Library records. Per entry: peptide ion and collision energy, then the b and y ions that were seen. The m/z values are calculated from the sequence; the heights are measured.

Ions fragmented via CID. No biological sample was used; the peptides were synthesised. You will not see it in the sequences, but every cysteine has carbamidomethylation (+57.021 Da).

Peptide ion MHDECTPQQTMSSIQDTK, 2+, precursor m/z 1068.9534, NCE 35
m=384.134 h=9 b3,
m=491.246 h=10 y4,
m=505.745 h=1 y9 2+,
m=513.176 h=12 b4,
m=569.774 h=2 y10 2+,
m=604.330 h=6 y5,
m=673.207 h=19 b5,
m=680.260 h=1 b11 2+,
m=682.330 h=4 y12 2+,
m=691.362 h=6 y6,
m=723.776 h=2 b12 2+,
m=774.255 h=32 b6,
m=778.394 h=24 y7,
m=823.834 h=2 b14 2+,
m=871.307 h=4 b7,
m=887.863 h=2 b15 2+,
m=909.435 h=12 y8,
m=934.904 h=2 y16 2+,
m=945.377 h=14 b16 2+,
m=995.901 h=6 b17 2+,
m=999.366 h=13 b8,
m=1003.433 h=20 y17 2+,
m=1010.482 h=14 y9,
m=1127.424 h=11 b9,
m=1138.541 h=9 y10,
m=1228.472 h=12 b10,
m=1266.599 h=3 y11,
m=1359.513 h=17 b11,
m=1363.652 h=100 y12,
m=1446.545 h=15 b12,
m=1464.700 h=24 y13,
m=1533.577 h=4 b13,
m=1624.731 h=12 y14,
m=1646.661 h=12 b14,
m=1753.773 h=13 y15,
m=1774.719 h=14 b15,
m=1868.800 h=20 y16,
m=1889.746 h=24 b16

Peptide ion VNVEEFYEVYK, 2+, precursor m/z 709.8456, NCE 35
m=214.119 h=25 b2,
m=310.176 h=20 y2,
m=313.187 h=20 b3,
m=409.245 h=12 y3,
m=424.713 h=2 y6 2+,
m=442.230 h=16 b4,
m=538.287 h=29 y4,
m=553.756 h=5 y8 2+,
m=571.272 h=15 b5,
m=603.290 h=13 y9 2+,
m=660.311 h=12 y10 2+,
m=701.350 h=85 y5,
m=718.341 h=4 b6,
m=848.419 h=60 y6,
m=881.404 h=11 b7,
m=977.461 h=85 y7,
m=1010.447 h=12 b8,
m=1106.504 h=100 y8,
m=1109.515 h=21 b9,
m=1205.573 h=82 y9,
m=1272.578 h=11 b10,
m=1319.615 h=5 y10

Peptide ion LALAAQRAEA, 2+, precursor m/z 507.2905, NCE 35
m=185.128 h=10 b2,
m=219.098 h=3 y2,
m=290.135 h=2 y3,
m=298.213 h=12 b3,
m=362.727 h=2 b7 2+,
m=369.250 h=13 b4,
m=398.245 h=9 b8 2+,
m=415.230 h=26 y8 2+,
m=440.287 h=15 b5,
m=446.236 h=9 y4,
m=450.749 h=2 y9 2+,
m=462.767 h=100 b9 2+,
m=568.345 h=7 b6,
m=574.294 h=19 y5,
m=645.331 h=36 y6,
m=716.369 h=26 y7,
m=724.446 h=8 b7,
m=795.484 h=24 b8,
m=829.453 h=17 y8,
m=900.490 h=1 y9

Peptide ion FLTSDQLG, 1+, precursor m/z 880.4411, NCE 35
m=317.182 h=2 y3,
m=362.207 h=2 b3,
m=432.209 h=6 y4,
m=519.241 h=4 y5,
m=564.266 h=10 b5,
m=620.289 h=14 y6,
m=692.325 h=33 b6,
m=805.409 h=100 b7

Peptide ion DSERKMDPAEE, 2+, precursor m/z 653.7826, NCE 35
m=277.103 h=4 y2,
m=348.140 h=2 y3,
m=374.176 h=1 b6 2+,
m=431.690 h=1 b7 2+,
m=445.193 h=52 y4,
m=480.216 h=1 b8 2+,
m=488.210 h=10 b4,
m=515.735 h=15 b9 2+,
m=552.753 h=1 y9 2+,
m=560.220 h=4 y5,
m=580.256 h=34 b10 2+,
m=596.269 h=53 y10 2+,
m=616.305 h=3 b5,
m=747.345 h=15 b6,
m=819.355 h=2 y7,
m=862.372 h=100 b7,
m=959.425 h=1 b8,
m=1030.462 h=6 b9

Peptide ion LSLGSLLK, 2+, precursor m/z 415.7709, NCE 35
m=147.113 h=3 y1,
m=201.123 h=36 b2,
m=260.197 h=2 y2,
m=314.207 h=1 b3,
m=315.713 h=8 y6 2+,
m=359.229 h=3 y7 2+,
m=371.229 h=2 b4,
m=373.281 h=3 y3,
m=460.313 h=3 y4,
m=517.334 h=39 y5,
m=571.345 h=2 b6,
m=630.419 h=100 y6,
m=684.429 h=4 b7,
m=717.451 h=26 y7

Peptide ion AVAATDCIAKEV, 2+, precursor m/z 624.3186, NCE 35
m=242.150 h=3 b3,
m=247.129 h=5 y2,
m=313.187 h=2 b4,
m=375.224 h=10 y3,
m=414.235 h=2 b5,
m=446.261 h=4 y4,
m=501.258 h=17 b10 2+,
m=529.262 h=2 b6,
m=539.266 h=5 y10 2+,
m=565.779 h=100 b11 2+,
m=588.800 h=2 y11 2+,
m=689.292 h=2 b7,
m=719.376 h=2 y6,
m=802.376 h=6 b8,
m=834.403 h=3 y7,
m=873.413 h=22 b9,
m=935.450 h=4 y8,
m=1001.508 h=33 b10,
m=1006.487 h=4 y9,
m=1077.525 h=5 y10,
m=1130.551 h=13 b11

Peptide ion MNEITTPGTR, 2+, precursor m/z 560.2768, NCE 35
m=175.119 h=1 y1,
m=246.091 h=26 b2,
m=333.188 h=1 y3,
m=375.133 h=48 b3,
m=430.241 h=48 y4,
m=437.735 h=3 y8 2+,
m=488.217 h=54 b4,
m=494.757 h=11 y9 2+,
m=531.289 h=36 y5,
m=589.265 h=18 b5,
m=632.336 h=100 y6,
m=690.313 h=29 b6,
m=745.420 h=46 y7,
m=787.365 h=1 b7,
m=874.463 h=30 y8,
m=988.506 h=4 y9

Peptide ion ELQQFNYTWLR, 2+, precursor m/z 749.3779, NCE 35
m=243.134 h=2 b2,
m=288.203 h=19 y2,
m=369.700 h=3 y5 2+,
m=371.193 h=6 b3,
m=426.722 h=1 y6 2+,
m=474.282 h=58 y3,
m=499.251 h=7 b4,
m=500.256 h=2 y7 2+,
m=564.285 h=16 y8 2+,
m=575.330 h=78 y4,
m=628.315 h=100 y9 2+,
m=646.320 h=28 b5,
m=684.857 h=7 y10 2+,
m=738.393 h=46 y5,
m=760.362 h=7 b6,
m=852.436 h=99 y6,
m=923.426 h=28 b7,
m=999.505 h=75 y7,
m=1024.473 h=13 b8,
m=1127.563 h=49 y8,
m=1210.553 h=8 b9,
m=1255.622 h=7 y9,
m=1323.637 h=14 b10,
m=1368.706 h=3 y10

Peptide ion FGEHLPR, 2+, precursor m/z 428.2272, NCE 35
m=175.119 h=11 y1,
m=205.097 h=19 b2,
m=261.661 h=74 y4 2+,
m=272.172 h=100 y2,
m=326.182 h=19 y5 2+,
m=334.140 h=12 b3,
m=354.693 h=93 y6 2+,
m=385.256 h=71 y3,
m=471.199 h=25 b4,
m=522.315 h=77 y4,
m=584.283 h=62 b5,
m=651.357 h=17 y5,
m=681.336 h=3 b6,
m=708.379 h=15 y6

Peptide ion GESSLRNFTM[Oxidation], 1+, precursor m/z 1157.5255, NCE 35
m=474.219 h=4 b5,
m=528.212 h=2 y4,
m=630.321 h=34 b6,
m=684.313 h=3 y5,
m=744.363 h=13 b7,
m=797.397 h=5 y6,
m=884.429 h=4 y7,
m=891.432 h=14 b8,
m=971.461 h=100 y8,
m=992.480 h=52 b9,
m=1100.504 h=2 y9